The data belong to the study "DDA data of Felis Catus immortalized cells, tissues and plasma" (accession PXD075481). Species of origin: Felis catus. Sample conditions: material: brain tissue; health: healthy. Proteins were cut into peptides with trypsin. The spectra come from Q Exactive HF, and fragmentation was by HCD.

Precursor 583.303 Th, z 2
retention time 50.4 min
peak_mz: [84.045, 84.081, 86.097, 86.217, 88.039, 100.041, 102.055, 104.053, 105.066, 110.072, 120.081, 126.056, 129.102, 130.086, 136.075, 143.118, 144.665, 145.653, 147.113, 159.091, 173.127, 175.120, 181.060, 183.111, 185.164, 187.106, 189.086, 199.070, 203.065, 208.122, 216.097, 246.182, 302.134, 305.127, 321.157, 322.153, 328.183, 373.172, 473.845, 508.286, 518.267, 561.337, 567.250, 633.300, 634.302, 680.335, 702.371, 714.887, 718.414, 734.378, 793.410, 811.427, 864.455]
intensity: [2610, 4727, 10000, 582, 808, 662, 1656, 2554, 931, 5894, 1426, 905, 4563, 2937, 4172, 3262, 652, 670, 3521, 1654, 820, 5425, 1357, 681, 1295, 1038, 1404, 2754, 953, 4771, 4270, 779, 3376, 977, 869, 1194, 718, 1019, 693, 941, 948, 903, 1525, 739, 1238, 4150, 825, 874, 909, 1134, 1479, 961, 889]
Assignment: SDVALLYNDR (confidence 0.90)
Modified residues: none
Monoisotopic mass: 1164.5775 Da
Intensity explained: 32%
Source protein: Phosphodiesterase (PDE1A, A0ABI7ZAR6)
Location: 276-285
Organism: Felis catus
Measured neutral mass: 1164.591 Da
Annotation:
m/z 175.120: y1
m/z 567.250: y4
m/z 680.335: y5
m/z 793.410: y6
m/z 864.455: y7
m/z 203.065: b2
m/z 302.134: b3
m/z 373.172: b4
m/z 86.097: L/I immonium
m/z 88.039: D immonium
m/z 136.075: Y immonium